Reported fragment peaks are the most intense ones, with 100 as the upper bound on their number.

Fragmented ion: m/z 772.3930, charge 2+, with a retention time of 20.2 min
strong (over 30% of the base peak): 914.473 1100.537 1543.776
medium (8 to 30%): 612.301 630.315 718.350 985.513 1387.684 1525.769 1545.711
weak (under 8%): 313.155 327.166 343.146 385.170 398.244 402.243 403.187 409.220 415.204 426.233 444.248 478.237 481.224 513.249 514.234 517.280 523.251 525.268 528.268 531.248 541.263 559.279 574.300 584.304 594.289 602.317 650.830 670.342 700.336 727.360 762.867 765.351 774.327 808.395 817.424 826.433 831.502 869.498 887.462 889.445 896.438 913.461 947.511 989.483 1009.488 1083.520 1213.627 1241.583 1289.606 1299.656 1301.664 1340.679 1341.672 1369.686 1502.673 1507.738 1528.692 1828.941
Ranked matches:
1) GVSSLDAPVSGGDVGAR (confident)
Mods: none | Formula: C63H106N20O25 | Calculated mass: 1542.7638 Da | Bonds covered: 14 of 16 | Observed mass: 1542.771 Da
Peak identities:
mz,ion
313.155,b4-H2O
402.243,y4
403.187,internal-SSLD
426.233,b5-H2O
444.248,b5
517.280,y5
541.263,b6-H2O
559.279,b6
574.300,y6
602.317,a7
612.301,b7-H2O
630.315,b7
650.830,y14++
700.336,y8-H2O
718.350,y8
727.360,b8
817.424,y9
826.433,b9
913.461,b10
914.473,y10
985.513,y11
1009.488,b12-H2O
1083.520,y12-NH3
1100.537,y12
1213.627,y13
1241.583,b14
1341.672,a16
1369.686,b16
1387.684,y15
1543.776,precursor

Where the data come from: Sample: Phytophthora nicotianae. Flagella and cell bodies separated, membrane proteins enriched (Mem-PER kit), SDS-PAGE gel bands trypsin-digested, C18 desalted; nanoElute C18 Aurora column, timsTOF Pro, positive DDA-PASEF, PEAKS label-free quantification. Experimental condition: material: zoospore flagella membrane fraction; time: zoospore stage; medium: V8 liquid medium, then 2% water agar for 7 days, zoospores released in water; extract: membrane-enriched (Mem-PER), SDS-PAGE gel band in-gel tryptic digest. Peptides were produced with trypsin as the protease. Instrument | timsTOF Pro.